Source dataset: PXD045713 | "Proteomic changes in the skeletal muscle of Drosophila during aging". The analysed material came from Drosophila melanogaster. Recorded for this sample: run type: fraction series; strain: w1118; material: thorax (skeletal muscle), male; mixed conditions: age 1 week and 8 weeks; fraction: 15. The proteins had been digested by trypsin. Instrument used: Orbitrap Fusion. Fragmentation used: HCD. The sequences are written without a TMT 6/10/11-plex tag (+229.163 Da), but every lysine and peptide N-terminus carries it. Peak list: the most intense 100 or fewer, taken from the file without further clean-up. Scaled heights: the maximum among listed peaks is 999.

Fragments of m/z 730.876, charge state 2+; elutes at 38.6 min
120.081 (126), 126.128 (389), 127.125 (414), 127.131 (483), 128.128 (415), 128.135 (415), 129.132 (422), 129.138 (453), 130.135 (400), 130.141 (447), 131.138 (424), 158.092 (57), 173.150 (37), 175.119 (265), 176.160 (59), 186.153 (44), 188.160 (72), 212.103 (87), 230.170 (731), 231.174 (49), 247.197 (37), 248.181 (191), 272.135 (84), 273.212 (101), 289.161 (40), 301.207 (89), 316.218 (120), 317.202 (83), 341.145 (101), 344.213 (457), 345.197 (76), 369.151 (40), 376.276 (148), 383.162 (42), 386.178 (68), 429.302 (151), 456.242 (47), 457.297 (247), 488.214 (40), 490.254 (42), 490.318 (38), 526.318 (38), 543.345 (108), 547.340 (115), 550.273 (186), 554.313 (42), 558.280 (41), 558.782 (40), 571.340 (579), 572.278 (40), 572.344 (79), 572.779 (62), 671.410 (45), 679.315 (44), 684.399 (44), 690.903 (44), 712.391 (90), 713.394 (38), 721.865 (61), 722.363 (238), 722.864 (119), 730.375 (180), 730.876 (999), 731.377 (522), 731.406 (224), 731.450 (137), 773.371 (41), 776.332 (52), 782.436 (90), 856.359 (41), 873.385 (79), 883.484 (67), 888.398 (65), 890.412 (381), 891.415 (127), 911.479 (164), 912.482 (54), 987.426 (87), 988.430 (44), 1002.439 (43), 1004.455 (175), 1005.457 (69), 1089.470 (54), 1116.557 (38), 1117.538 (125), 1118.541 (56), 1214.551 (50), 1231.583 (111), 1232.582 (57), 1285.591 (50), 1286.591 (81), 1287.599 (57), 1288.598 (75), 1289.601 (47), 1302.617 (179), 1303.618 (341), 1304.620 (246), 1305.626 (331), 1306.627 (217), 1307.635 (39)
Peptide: NLNPNEFNNR [almost certain, 99%]
Protein: RE55542p (yellow-e, Q9VFV1) | Location: 375-384 | Taxon: Drosophila melanogaster | Precursor neutral mass: 1459.737 Da | Order not shown by the fragments: P4-N5, F7-N8
Peak assignments: 730.876 = parent++; 230.170 = cleaved tag; 571.340 = b3+; 731.377 = parent++ isotope; 127.131 = reporter; 344.213 = b1+; 129.138 = reporter; 130.141 = reporter; 131.138 = reporter; 129.132 = reporter; 128.128 = reporter; 128.135 = reporter; 127.125 = reporter; 130.135 = reporter; 126.128 = reporter; 890.412 = y7+; 175.119 = y1+; 457.297 = b2+; 722.363 = parent-NH3++; 550.273 = y4+; 1004.455 = y8+; 911.479 = b6+; 429.302 = a2+; 891.415 = y7+ isotope; 120.081 = F immonium; 1117.538 = y9+; 316.218 = a1+; 722.864 = parent-NH3++ isotope; 543.345 = a3+; 341.145 = PNE internal; 782.436 = b5+; 987.426 = y8-NH3+; 212.103 = NP internal; 272.135 = y2-NH3+; 873.385 = y7-NH3+; 572.344 = b3+ isotope; 1005.457 = y8+ isotope; 386.178 = y3-NH3+; 883.484 = a6+; 721.865 = parent-H2O++; 158.092 = y1-NH3+; 1118.541 = y9+ isotope; 912.482 = b6+ isotope; 776.332 = y6-NH3+; 231.174 = cleaved tag isotope; 988.430 = y8-NH3+ isotope; 679.315 = y5+; 554.313 = b3-NH3+; 289.161 = y2+; 488.214 = PNEF internal